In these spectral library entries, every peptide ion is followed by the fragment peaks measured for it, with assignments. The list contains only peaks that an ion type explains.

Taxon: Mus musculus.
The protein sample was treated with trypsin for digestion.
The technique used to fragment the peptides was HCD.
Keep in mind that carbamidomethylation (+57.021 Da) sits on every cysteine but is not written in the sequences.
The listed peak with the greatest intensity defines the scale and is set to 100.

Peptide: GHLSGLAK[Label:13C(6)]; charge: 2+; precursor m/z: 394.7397
> 110.072;25 "Imm-H"
> 135.122;45 "y1-H2O"
> 136.106;38 "y1-NH3"
> 153.133;37 "y1"
> 167.093;45 "a2"
> 195.088;100 "b2"
> 206.160;7 "y2-H2O"
> 224.170;27 "y2"
> 240.135;13 "internal LSG-H2O"
> 251.150;6 "internal HL"
> 258.145;24 "internal LSG"
> 308.172;14 "b3"
> 329.181;9 "internal SGLA"
> 366.229;6 "y7++"
> 452.226;10 "b5"
> 481.308;16 "y5"
> 537.315;7 "a6"
> 565.310;8 "b6"
> 594.392;19 "y6"
How sure: secure

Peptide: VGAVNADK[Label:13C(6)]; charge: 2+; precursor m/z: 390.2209
> 129.102;45 "a2"
> 135.122;20 "y1-H2O"
> 136.106;11 "y1-NH3"
> 153.133;23 "y1"
> 157.097;56 "b2"
> 228.134;25 "b3"
> 268.160;33 "y2"
> 285.155;14 "internal AVN"
> 301.114;12 "internal NAD"
> 339.197;34 "y3"
> 436.213;17 "y4-NH3"
> 453.239;48 "y4"
> 552.308;25 "y5"
> 623.345;22 "y6"
> 680.366;100 "y7"
How sure: secure

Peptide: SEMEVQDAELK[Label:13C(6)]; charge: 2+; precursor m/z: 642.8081
> 102.055;14 "Imm-E"
> 104.053;34 "Imm-M"
> 135.122;14 "y1-H2O"
> 136.106;11 "y1-NH3"
> 153.133;18 "y1"
> 189.087;76 "a2"
> 201.087;7 "internal AE"
> 217.082;100 "b2"
> 228.134;5 "internal VQ"
> 233.096;27 "internal EM-CO"
> 243.079;5 "internal EM-H2O"
> 244.093;10 "internal QD"
> 261.090;37 "internal EM"
> 266.217;23 "y2"
> 315.130;6 "internal QDA"
> 316.114;12 "internal DAE"
> 343.161;9 "internal VQD"
> 348.122;14 "b3"
> 360.159;7 "internal MEV"
> 377.248;9 "y3-H2O"
> 395.259;7 "y3"
> 444.173;11 "internal QDAE"
> 466.296;26 "y4"
> 477.164;7 "b4"
> 581.323;21 "y5"
> 691.372;10 "y6-H2O"
> 692.355;18 "y6-NH3"
> 709.382;28 "y6"
> 808.451;49 "y7"
> 919.487;8 "y8-H2O"
> 937.492;31 "y8"
> 1068.534;31 "y9"
How sure: secure

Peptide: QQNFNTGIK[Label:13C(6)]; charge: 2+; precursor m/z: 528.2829
> 101.071;33 "a1"
> 120.081;40 "Imm-F"
> 135.122;71 "y1-H2O"
> 136.106;73 "y1-NH3"
> 153.133;100 "y1"
> 239.114;36 "b2-H2O"
> 240.098;50 "b2-NH3"
> 323.239;36 "y3"
> 424.286;40 "y4"
> 519.276;32 "prec-H2O++"
> 538.329;40 "y5"
> 685.398;35 "y6"
> 772.337;29 "b7-H2O"
> 799.441;42 "y7"
How sure: secure